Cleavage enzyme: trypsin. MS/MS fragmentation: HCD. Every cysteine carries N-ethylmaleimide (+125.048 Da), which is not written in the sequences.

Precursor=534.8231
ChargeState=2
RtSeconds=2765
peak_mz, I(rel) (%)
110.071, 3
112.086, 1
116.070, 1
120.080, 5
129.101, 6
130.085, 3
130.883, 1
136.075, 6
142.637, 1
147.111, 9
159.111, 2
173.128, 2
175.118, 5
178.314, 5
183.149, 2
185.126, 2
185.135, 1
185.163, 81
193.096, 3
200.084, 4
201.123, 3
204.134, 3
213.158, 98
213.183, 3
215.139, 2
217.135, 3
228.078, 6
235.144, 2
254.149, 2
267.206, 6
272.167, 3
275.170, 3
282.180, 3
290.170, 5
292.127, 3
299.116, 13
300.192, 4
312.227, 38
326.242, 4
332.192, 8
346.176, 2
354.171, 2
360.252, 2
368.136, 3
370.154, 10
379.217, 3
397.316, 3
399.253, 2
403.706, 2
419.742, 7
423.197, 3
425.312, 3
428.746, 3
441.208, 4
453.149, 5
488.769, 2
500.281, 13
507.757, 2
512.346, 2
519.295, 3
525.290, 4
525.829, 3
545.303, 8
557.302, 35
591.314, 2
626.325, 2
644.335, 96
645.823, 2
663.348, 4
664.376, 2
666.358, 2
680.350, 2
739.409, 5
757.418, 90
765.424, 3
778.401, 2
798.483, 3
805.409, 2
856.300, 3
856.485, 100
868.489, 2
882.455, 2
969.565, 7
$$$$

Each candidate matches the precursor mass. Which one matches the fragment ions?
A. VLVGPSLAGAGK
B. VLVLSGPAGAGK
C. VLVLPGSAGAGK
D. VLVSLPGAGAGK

B. b and y ions matched: 11 for A, 16 for B, 13 for C and 14 for D.

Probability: 0.99
Assignments:
* 856.485 = y10
* 213.158 = b2
* 644.335 = y8
* 757.418 = y9
* 185.163 = a2
* 312.227 = b3
* 557.302 = y7
* 500.281 = y6
* 147.111 = y1
* 332.192 = y4
* 419.742 = y10-H2O++
* 969.565 = y11
* 129.101 = y1-H2O
* 739.409 = y9-H2O
* 326.242 = internal LVL
* 300.192 = internal VLS
* 130.085 = y1-NH3
* 275.170 = y3
* 425.312 = b4
* 282.180 = internal VLS-H2O
* 201.123 = internal LS
* 428.746 = y10++
* 204.134 = y2
* 397.316 = a4
* 379.217 = y9++
* 173.128 = internal LS-CO
* 626.325 = y8-H2O
* 512.346 = b5